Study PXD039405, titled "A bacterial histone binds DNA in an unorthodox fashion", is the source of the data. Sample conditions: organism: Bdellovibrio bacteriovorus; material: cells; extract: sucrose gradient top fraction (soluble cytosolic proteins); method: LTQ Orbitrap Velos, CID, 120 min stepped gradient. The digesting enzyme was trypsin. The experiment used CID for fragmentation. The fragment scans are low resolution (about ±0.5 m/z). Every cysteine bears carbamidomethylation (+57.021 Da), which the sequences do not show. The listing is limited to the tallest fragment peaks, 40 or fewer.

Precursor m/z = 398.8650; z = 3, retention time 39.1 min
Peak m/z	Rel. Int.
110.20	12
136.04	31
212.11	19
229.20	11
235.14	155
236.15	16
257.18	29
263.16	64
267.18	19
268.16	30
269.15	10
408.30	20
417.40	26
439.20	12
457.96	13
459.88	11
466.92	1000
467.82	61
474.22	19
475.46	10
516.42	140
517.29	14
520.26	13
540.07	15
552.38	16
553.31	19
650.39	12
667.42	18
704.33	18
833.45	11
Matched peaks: y6++ at 417.40, y7++ at 466.92, y8++ at 516.42, b2+ at 263.16, y6-H2O++ at 408.30, a2+ at 235.14
Rank 1: YVVEQHYEK
Estimated probability: 99%
Could also be: -
Monoisotopic mass: 1193.5717 Da | Mass error: +1.2 ppm | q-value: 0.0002 | Order not fixed by the main ion series: E4-K9